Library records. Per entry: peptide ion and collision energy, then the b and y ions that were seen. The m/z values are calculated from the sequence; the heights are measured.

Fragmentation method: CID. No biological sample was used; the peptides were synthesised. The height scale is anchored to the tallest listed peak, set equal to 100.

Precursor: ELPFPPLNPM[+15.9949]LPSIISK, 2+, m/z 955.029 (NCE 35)
340.187	1	b3
347.229	2	y3
460.313	1	y4
487.255	2	b4
547.345	1	y5
558.310	1	y10++
584.308	1	b5
614.852	1	y11++
644.398	11	y6
663.378	1	y12++
681.361	2	b6
711.905	100	y13++
757.482	1	y7
794.445	2	b7
833.965	72	y15++
890.508	3	y16++
904.517	1	y8
908.488	6	b8
1001.570	19	y9
1005.540	1	b9
1115.613	8	y10
1152.576	1	b10
1228.697	1	y11
1265.660	4	b11
1325.750	4	y12
1362.713	1	b12
1422.802	18	y13
1449.745	1	b13
1562.829	1	b14
1569.871	1	y14
1666.924	1	y15
1675.913	1	b15
1762.945	1	b16

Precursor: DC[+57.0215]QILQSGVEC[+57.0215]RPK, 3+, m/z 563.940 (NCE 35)
244.166	1	y2
276.065	10	b2
280.652	1	y4++
345.174	1	y5++
394.708	1	y6++
400.267	1	y3
404.123	6	b3
423.219	2	y7++
466.735	6	y8++
517.208	6	b4
530.764	8	y9++
560.297	1	y4
587.306	28	y10++
630.292	2	b5
643.848	30	y11++
689.340	1	y5
707.877	100	y12++
723.827	1	b12++
758.350	1	b6
772.353	1	b13++
787.893	1	y13++
788.408	1	y6
845.382	1	b7
845.430	1	y7
902.404	1	b8
932.462	1	y8
1001.472	1	b9
1060.520	1	y9
1130.515	1	b10
1173.604	1	y10

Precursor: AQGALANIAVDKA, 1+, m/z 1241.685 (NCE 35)
432.245	5	y4
441.246	9	b5
503.282	13	y5
512.283	15	b6
616.366	24	y6
626.326	25	b7
730.409	50	y7
739.410	95	b8
801.446	47	y8
810.447	69	b9
909.515	96	b10
914.531	24	y9
985.568	15	y10
1024.542	100	b11
1042.589	82	y11
1152.637	78	b12
1170.648	32	y12

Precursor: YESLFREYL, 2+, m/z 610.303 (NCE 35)
293.113	45	b2
295.165	9	y2
364.192	1	y5++
380.145	12	b3
398.703	1	b6++
424.208	1	y3
463.224	3	b7++
464.250	2	y7++
493.229	5	b4
528.772	1	y8++
544.756	54	b8++
580.309	19	y4
640.298	4	b5
727.377	39	y5
796.399	13	b6
840.461	13	y6
925.441	21	b7
927.493	100	y7
1056.536	3	y8
1088.505	16	b8

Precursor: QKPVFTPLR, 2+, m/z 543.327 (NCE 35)
175.119	2	y1
227.145	1	b4++
257.161	2	b2
288.203	1	y2
300.679	1	b5++
317.190	1	y5++
351.203	1	b6++
354.214	1	b3
385.256	4	y3
415.250	12	y7++
456.271	1	b8++
479.298	3	y8++
486.303	7	y4
600.350	1	b5
633.372	5	y5
732.440	2	y6
798.451	1	b7
829.493	100	y7
911.535	1	b8
957.588	1	y8

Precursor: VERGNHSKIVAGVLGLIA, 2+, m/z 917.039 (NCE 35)
316.223	1	y3
373.245	1	y4
385.219	1	b3
442.241	1	b4
486.329	1	y5
511.281	2	b9++
527.355	1	y11++
556.284	2	b5
585.397	1	y6
596.333	2	b11++
624.844	3	b12++
639.401	1	y13++
642.419	1	y7
674.378	7	b13++
693.343	7	b6
696.422	1	y14++
713.456	3	y8
730.920	8	b14++
759.431	9	b15++
780.375	3	b7
802.983	6	y16++
812.524	3	y9
815.973	34	b16++
867.505	1	y17++
872.515	100	b17++
908.470	9	b8
925.608	1	y10
1021.554	7	b9
1053.703	2	y11
1120.622	8	b10
1140.735	2	y12
1191.659	6	b11
1248.681	1	b12
1277.794	1	y13
1347.749	4	b13
1391.837	1	y14
1448.858	1	y15
1460.833	1	b14
1517.855	1	b15
1630.939	1	b16

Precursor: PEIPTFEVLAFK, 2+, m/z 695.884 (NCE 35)
227.103	19	b2
294.181	1	y2
340.187	20	b3
353.710	1	y6++
365.218	1	y3
427.245	1	y7++
437.239	1	b4
477.768	1	y8++
478.302	1	y4
526.295	4	y9++
538.287	1	b5
577.371	1	y5
582.837	13	y10++
685.356	1	b6
706.413	2	y6
814.398	1	b7
853.482	2	y7
913.467	1	b8
954.529	3	y8
1026.551	1	b9
1051.582	100	y9
1097.588	1	b10
1164.666	14	y10
1244.656	1	b11
1293.709	2	y11